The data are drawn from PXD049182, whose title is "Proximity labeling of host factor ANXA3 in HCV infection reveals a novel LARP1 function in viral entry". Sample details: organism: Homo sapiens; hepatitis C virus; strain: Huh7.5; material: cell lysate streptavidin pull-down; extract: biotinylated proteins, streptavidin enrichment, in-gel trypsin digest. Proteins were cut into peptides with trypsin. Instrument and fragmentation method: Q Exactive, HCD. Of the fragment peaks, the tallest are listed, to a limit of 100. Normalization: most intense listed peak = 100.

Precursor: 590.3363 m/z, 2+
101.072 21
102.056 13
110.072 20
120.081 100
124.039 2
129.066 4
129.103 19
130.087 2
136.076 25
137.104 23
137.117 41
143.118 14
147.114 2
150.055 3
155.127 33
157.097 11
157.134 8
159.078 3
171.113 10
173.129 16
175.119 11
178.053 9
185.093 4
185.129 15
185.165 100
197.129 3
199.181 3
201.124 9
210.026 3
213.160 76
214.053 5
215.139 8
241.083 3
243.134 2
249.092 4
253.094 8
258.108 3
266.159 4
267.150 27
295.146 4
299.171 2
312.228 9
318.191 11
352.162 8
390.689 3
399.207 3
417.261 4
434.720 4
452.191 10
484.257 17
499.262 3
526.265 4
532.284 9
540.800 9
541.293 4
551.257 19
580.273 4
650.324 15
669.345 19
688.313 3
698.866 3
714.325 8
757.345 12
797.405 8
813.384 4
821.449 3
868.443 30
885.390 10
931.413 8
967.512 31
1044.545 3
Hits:
1) VLVAQHDVYK(+8) (confidence 0.99)
Modified residues: a heavy SILAC label on K10
Theoretical neutral mass: 1178.6539 Da
Intensity explained: 55%
Backbone bonds with an ion: 9 of 9
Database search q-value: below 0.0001
From protein: Electron transfer flavoprotein subunit alpha, mitochondrial (ETFA, P13804)
Location: 76-85
Observed mass: 1178.658 Da
Ions assigned: 101.072 imm. Q, 110.072 imm. H, 136.076 imm. Y, 137.117 y1-H2O, 143.118 int. VA-CO, 155.127 y1, 171.113 int. VA, 185.165 a2, 213.160 b2, 253.094 int. HD, 299.171 int. VAQ, 312.228 b3, 318.191 y2, 352.162 int. HDV, 390.689 y6-NH3^2+, 399.207 y6^2+, 417.261 y3, 434.720 y7^2+, 452.191 int. AQHD, 484.257 y8^2+, 532.284 y4, 540.800 y9^2+, 669.345 y5, 797.405 y6, 868.443 y7, 967.512 y8